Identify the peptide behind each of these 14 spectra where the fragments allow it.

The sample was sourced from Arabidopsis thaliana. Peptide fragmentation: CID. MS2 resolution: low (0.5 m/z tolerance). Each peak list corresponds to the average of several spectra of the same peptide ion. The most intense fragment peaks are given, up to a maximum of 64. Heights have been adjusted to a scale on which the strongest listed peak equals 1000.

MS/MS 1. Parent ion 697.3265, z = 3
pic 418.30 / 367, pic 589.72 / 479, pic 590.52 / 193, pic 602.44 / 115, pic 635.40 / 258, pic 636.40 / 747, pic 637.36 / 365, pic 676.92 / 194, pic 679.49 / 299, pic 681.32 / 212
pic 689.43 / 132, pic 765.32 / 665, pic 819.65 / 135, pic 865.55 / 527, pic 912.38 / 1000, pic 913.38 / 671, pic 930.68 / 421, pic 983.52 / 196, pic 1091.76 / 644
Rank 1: (itraq8)-VLAESESSAFEDQ(deam)C(cam)GR
Confidence in the match: very likely, 90%
Mods: an iTRAQ 8-plex tag on the N-terminus, deamidation on Q13 and carbamidomethylation on C14
Annotation: b9 2+ = 589.72 | y5 = 636.40 | y5 iso1 = 637.36 | a4 = 689.43 | y6 = 765.32 | y7 = 912.38 | y7 iso1 = 913.38 | y8 = 983.52

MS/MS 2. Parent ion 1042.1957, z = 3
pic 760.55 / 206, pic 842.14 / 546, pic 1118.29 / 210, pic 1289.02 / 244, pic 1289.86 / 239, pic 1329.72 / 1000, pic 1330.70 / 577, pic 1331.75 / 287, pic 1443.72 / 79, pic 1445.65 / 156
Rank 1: (itraq8)-DEC(cam)AYQEMITHLPLC(cam)SIPNPK(itraq8)
Confidence in the match: toss-up, 60%
Annotation: b11 2+ = 842.14 | b16-H2O 2+ = 1118.29 | b19 2+ or y19 2+ = 1289.02 | y9 = 1329.72 | y9 iso1 = 1330.70

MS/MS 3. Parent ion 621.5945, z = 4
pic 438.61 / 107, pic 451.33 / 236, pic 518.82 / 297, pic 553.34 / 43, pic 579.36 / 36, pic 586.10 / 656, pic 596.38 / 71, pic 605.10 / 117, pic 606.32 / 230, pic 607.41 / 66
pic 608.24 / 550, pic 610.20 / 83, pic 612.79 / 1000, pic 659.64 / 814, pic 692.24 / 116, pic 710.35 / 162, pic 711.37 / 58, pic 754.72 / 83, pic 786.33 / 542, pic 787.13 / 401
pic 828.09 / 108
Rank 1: (itraq8)-VSDIRPGQDVTVTTDSGK(itraq8)
Confidence in the match: very likely, 90%
Mods: an iTRAQ 8-plex tag on the N-terminus and an iTRAQ 8-plex tag on K18
Annotation: b5 2+ = 438.61 | y1 = 451.33 | b8 2+ = 579.36 | b3 or y9 2+ = 606.32 | y4-H2O = 692.24 | y4 = 710.35 | y4 iso1 = 711.37 | b12 2+ = 786.33 | b13-H2O 2+ = 828.09

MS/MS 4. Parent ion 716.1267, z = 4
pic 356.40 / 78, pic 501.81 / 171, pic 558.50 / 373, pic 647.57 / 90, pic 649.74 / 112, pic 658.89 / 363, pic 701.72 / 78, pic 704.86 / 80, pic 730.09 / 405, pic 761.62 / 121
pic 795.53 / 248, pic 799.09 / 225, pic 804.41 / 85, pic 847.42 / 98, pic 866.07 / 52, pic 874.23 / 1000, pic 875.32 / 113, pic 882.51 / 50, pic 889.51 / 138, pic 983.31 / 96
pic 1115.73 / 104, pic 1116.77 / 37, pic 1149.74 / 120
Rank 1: (itraq8)-LTESPGLINSSPYEDGWM(ox)IK(itraq8)
Confidence in the match: toss-up, 55%
Next best: (itraq8)-LTESPGLINSSPYEDGW(ox)MIK(itraq8) (long shot, 5%)
Annotation for the leading candidate: y3 2+ = 356.40 | b7 2+ = 501.81 | b8 2+ = 558.50 | b10-H2O 2+ = 649.74 | b10 2+ = 658.89 | y9 2+ = 730.09 | a5 = 804.41 | y12 2+ = 874.23 | b6 = 889.51 | b16 2+ = 983.31 | b8 = 1115.73 | b8 iso1 = 1116.77 | b18 2+ = 1149.74

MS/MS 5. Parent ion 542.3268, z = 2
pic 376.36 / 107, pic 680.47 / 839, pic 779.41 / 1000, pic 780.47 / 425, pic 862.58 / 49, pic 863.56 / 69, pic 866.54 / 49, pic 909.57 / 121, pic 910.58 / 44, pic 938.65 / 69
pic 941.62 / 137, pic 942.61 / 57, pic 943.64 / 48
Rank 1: (itraq8)-VSAYIAR
Confidence in the match: very likely, 90%
Mods: an iTRAQ 8-plex tag on the N-terminus
Annotation: a1 = 376.36 | y6 = 680.47 | b6 = 909.57 | b6 iso1 = 910.58

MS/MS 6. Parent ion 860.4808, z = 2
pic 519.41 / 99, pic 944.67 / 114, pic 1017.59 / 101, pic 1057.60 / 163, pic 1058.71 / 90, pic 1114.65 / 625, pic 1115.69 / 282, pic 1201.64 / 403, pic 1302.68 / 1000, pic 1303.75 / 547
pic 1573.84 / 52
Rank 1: (itraq8)-LTSPQLLASGDGTR
Confidence in the match: very likely, 90%
Mods: an iTRAQ 8-plex tag on the N-terminus
Annotation: b2 = 519.41 | b6 = 944.67 | y10 = 1017.59 | b7 = 1057.60 | b7 iso1 = 1058.71 | y11 = 1114.65 | y11 iso1 = 1115.69 | y12 = 1201.64 | y13 = 1302.68 | y13 iso1 = 1303.75

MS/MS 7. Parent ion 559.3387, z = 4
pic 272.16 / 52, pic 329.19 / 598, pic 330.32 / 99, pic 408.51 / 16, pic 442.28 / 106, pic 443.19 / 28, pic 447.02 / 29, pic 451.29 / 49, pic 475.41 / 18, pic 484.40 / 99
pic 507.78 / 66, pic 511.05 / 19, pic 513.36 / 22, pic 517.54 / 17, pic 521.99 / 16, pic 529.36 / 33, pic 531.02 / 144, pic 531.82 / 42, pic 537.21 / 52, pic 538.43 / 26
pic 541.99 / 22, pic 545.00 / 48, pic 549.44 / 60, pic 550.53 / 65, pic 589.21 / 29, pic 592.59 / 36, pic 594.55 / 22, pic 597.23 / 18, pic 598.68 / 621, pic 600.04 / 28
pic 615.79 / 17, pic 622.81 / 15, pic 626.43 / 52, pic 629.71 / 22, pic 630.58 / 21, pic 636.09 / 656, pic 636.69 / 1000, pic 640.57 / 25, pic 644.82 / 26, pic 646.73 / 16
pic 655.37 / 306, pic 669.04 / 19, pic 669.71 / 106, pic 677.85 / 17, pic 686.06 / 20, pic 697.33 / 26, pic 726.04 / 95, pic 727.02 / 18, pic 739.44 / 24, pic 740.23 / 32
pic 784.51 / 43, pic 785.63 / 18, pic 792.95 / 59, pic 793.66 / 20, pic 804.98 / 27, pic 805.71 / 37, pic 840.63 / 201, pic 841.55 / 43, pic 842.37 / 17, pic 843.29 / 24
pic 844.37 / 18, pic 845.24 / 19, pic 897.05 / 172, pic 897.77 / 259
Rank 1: (itraq8)-SLGLDK(itraq8)DLSAALLGPR
Confidence in the match: near certain, 99%
Mods: an iTRAQ 8-plex tag on the N-terminus and an iTRAQ 8-plex tag on K6
Annotation: y2 = 272.16 | y3 = 329.19 | y4 = 442.28 | y4 iso1 = 443.19 | y6 = 626.43 | b7 2+ = 669.71 | b8 2+ = 726.04 | y8 = 784.51 | y8 iso1 = 785.63 | b10 2+ = 804.98 | b11 2+ = 840.63 | b12 2+ = 897.05

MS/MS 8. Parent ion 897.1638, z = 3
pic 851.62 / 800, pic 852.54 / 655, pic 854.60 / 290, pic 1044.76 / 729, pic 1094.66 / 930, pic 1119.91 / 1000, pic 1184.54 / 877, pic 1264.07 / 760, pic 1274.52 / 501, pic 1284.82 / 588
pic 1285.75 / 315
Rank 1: (itraq8)-FDLAVQDVNVLLGSDPNHK(itraq8)
Confidence in the match: toss-up, 60%
Annotation: y18 2+ or b18 2+ = 1119.91 | y9 = 1284.82 | y9 iso1 = 1285.75

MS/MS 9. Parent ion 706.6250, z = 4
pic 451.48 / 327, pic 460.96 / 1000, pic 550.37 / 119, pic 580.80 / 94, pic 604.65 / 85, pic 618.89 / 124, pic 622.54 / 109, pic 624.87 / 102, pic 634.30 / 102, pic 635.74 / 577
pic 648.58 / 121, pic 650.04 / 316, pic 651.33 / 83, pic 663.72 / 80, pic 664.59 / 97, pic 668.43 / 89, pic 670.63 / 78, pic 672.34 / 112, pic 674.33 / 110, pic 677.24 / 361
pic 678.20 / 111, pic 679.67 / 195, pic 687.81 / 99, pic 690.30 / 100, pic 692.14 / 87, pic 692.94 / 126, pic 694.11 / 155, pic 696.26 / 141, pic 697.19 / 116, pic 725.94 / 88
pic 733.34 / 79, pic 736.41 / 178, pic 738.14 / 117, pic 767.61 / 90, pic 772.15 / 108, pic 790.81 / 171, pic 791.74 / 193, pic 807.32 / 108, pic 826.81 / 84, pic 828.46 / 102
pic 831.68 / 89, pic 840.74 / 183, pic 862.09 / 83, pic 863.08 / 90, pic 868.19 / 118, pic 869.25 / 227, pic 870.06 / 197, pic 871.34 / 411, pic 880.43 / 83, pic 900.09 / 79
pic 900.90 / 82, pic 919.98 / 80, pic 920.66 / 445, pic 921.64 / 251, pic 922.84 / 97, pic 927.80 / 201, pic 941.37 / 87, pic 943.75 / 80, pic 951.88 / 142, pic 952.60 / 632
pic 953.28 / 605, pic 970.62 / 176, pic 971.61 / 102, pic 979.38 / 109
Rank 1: (itraq8)-GVC(cam)SN(deam)FLC(cam)DLK(itraq8)PGDEAK(itraq8)
Confidence in the match: near certain, 99%
Mods: an iTRAQ 8-plex tag on the N-terminus, carbamidomethylation on C3, deamidation on N5, carbamidomethylation on C8, an iTRAQ 8-plex tag on K11 and an iTRAQ 8-plex tag on K17
Annotation: y1 = 451.48 | y6 2+ = 460.96 | b8 2+ = 622.54 | y3 = 651.33 | y7 2+ = 677.24 | y8 2+ = 733.34 | y10 2+ = 871.34 | y6 = 920.66 | y6 iso1 = 921.64 | y11 2+ = 927.80 | b11 2+ = 952.60 | b6 = 970.62 | b6 iso1 = 971.61

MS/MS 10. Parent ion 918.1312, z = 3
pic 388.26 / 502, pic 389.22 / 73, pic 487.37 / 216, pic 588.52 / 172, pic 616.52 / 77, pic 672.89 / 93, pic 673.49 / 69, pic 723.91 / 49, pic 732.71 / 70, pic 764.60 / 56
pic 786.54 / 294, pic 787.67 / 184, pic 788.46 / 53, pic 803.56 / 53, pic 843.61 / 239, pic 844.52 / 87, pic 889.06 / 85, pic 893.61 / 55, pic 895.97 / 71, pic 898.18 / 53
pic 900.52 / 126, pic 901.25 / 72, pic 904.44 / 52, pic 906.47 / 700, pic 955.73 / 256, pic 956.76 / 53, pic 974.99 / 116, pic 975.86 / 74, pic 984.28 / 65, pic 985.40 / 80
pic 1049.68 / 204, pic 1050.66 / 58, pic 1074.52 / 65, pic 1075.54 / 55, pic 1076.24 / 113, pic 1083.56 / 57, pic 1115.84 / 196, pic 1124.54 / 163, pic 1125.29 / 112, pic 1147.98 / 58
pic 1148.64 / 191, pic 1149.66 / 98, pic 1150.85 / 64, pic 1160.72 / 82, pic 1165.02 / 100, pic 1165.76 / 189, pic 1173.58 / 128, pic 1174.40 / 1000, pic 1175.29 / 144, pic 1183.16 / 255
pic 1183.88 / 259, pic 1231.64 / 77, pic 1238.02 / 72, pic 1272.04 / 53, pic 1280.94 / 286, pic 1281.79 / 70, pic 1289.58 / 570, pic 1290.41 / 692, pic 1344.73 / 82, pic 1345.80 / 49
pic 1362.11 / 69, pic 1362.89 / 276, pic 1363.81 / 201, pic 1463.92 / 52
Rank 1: (itraq8)-GTSDVEGVVTLTQ(deam)DDSGPTTVNVR
Confidence in the match: near certain, 99%
Mods: an iTRAQ 8-plex tag on the N-terminus and deamidation on Q13
Annotation: y3 = 388.26 | y3 iso1 = 389.22 | y4 = 487.37 | y5 = 588.52 | b12 2+ = 732.71 | b5 = 764.60 | y7 = 786.54 | y7 iso1 = 787.67 | y8 = 843.61 | y8 iso1 = 844.52 | b6 = 893.61 | b16 2+ = 955.73 | b17-H2O 2+ = 974.99 | b17 2+ = 984.28 | b8 = 1049.68 | b8 iso1 = 1050.66 | b20-H2O 2+ = 1124.54 | b9 = 1148.64 | b9 iso1 = 1149.66 | y11 = 1160.72 | b21-H2O 2+ = 1174.40 | b21 2+ = 1183.16 | b23-H2O 2+ = 1280.94 | y12 or b23 2+ = 1289.58 | b11-H2O = 1344.73 | b11-H2O iso1 = 1345.80 | b11 = 1362.89 | b11 iso1 = 1363.81 | b12 = 1463.92

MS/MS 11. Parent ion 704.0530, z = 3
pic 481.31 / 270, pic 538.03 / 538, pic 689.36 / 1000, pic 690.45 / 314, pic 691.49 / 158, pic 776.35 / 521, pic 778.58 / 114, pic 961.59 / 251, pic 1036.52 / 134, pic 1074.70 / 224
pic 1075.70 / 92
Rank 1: (itraq8)-STIGGQILFLSGQVDDR
Confidence in the match: very likely, 90%
Mods: an iTRAQ 8-plex tag on the N-terminus
Annotation: b7 2+ = 481.31 | b8 2+ = 538.03 | y6 = 689.36 | y6 iso1 = 690.45 | y7 = 776.35 | b7 = 961.59 | y9 = 1036.52 | b8 = 1074.70 | b8 iso1 = 1075.70

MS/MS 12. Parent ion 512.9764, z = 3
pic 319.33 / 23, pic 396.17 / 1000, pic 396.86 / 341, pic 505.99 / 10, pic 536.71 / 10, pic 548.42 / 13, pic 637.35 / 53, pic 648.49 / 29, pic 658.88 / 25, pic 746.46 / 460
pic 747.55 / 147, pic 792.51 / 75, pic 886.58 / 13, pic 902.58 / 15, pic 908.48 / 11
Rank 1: (itraq8)-GWVVPGWK(itraq8)
Confidence in the match: very likely, 90%
Mods: an iTRAQ 8-plex tag on the N-terminus and an iTRAQ 8-plex tag on K8
Annotation: y2 2+ = 319.33 | y4 2+ = 396.17 | y2 = 637.35 | b4 = 746.46 | b4 iso1 = 747.55

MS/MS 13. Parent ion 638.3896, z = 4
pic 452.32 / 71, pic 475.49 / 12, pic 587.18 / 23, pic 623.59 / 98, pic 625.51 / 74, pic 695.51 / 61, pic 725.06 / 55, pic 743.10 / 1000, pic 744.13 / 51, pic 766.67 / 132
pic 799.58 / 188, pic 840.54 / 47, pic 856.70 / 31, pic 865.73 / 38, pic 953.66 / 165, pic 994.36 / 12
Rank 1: (itraq8)-TAFSELIPLLAAGSTPLLK(itraq8)
Confidence in the match: toss-up, 60%
Annotation: b10 2+ = 695.51 | y12 2+ = 743.10 | b12 2+ = 766.67 | y13 2+ = 799.58 | b5 = 840.54 | b6 = 953.66

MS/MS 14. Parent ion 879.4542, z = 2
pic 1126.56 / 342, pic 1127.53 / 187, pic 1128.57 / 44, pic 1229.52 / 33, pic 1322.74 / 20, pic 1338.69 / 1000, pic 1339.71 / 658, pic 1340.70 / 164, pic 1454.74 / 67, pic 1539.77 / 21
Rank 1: (itraq8)-DPDGYTFELIQR
Confidence in the match: very likely, 90%
Mods: an iTRAQ 8-plex tag on the N-terminus
Annotation: y9 = 1126.56 | y9 iso1 = 1127.53 | b8 = 1229.52 | y11 = 1338.69 | y11 iso1 = 1339.71